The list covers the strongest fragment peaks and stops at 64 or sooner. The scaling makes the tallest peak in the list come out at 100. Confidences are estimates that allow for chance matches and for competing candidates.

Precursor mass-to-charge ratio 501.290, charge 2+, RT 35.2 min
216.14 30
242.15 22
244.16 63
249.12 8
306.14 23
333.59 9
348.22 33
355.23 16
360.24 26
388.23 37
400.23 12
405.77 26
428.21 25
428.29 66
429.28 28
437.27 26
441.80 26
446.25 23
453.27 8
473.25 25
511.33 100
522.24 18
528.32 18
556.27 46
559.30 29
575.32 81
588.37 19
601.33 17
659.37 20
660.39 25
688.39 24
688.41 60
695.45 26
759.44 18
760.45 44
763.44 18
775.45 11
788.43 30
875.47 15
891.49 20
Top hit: ELALM(+15.99)LAPK, probability 0.99
Modifications: oxidation on M5
Elemental formula: C45H80N10O13S
Theoretical neutral mass: 1000.5627 Da
Share of listed intensity explained: 25%
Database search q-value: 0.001
Source protein: Peptide chain release factor 1 (prfA, Q9A9V5)
Position in protein: 91-99
Species: Caulobacter vibrioides
Observed mass: 1000.565 Da
Order not shown by the fragments: E1-L2, L6-A7, P8-K9
Identified fragments:
- 244.16: y2
- 428.29: y4
- 575.32: y5
- 688.41: y6
- 759.44: y7

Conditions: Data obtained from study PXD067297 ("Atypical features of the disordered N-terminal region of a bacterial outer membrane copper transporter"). Sample organism: Caulobacter vibrioides NA1000. Conditions of this sample: strain: NA1000; medium: PYE. The protease used was trypsin. Instrument | timsTOF Pro.